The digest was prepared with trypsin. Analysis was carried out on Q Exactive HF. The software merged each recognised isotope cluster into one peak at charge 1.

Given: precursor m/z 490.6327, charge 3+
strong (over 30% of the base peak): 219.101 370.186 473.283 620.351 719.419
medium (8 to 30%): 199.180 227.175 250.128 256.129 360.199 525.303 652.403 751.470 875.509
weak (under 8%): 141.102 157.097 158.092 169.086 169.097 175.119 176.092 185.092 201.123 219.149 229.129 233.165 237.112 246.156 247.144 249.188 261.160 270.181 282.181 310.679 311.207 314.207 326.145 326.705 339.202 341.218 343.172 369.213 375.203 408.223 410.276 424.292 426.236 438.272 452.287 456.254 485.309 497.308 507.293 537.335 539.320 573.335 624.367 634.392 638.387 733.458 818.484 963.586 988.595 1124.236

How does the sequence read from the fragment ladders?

The precursor at m/z 490.6327 with charge 3+ has a neutral mass of 1468.876 Da.

With water plus a proton (19.018) as the starting point, the y ladder from the C-terminus reads:
y1 175.119: +156.101 = R
y2 246.156: +71.037 = A
y3 360.199: +114.043 = N
y4 473.283: +113.084 = L/I
y5 620.351: +147.068 = F
y6 719.419: +99.068 = V
y7 818.484: +99.065 = V
y8 875.509: +57.025 = G
y9 988.595: +113.086 = L/I
Taking the last y ion from MH+ leaves 481.29 = residues left unassigned

b series, N-terminal residue first, counted from a proton (1.007):
b2 227.175: +226.168 = possibly L/I + L/I
b3 314.207: +87.032 = S
b ion 652.403: +338.196 = residues left unassigned
b ion 751.470: +99.067 = V

b 314.207 plus y 988.595 differs from the neutral mass plus two protons by 168.09 = a gap that may be A + P (this step gives no order)

That gives [226.168]S[168.09]LGVVFLNAR; these steps do not settle the rest. L is written for L/I.

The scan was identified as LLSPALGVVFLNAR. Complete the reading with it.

226.168 Da is LL, whose residues add up to 226.168.
168.09 Da is PA, whose residues add up to 168.090.
The whole peptide comes to 1468.877 Da, against 1468.876 measured.

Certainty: 99%
Peaks accounted for:
y5	620.351
y4	473.283
y6	719.419
y8	875.509
y3	360.199
a2	199.180
b7	652.403
internal SPA	256.129
b2	227.175
b8	751.470
y1	175.119
internal PALG	339.202
internal VF-CO	219.149
y9	988.595
internal PA	169.097
internal FL-CO	233.165
b8-H2O	733.458
y3-NH3	343.172
internal PAL	282.181
internal LSPA	369.213
b7-H2O	634.392
internal PALGV	438.272
internal ALGV	341.218
internal SP	185.092
y2	246.156
internal PA-CO	141.102
internal GV	157.097
internal FL	261.160
internal VF	247.144
y4-NH3	456.254
y1-NH3	158.092
y7	818.484
internal LGV	270.181
y2-NH3	229.129
internal LS	201.123
y5++	310.679
internal PALGVV	537.335
b3	314.207
internal FLN	375.203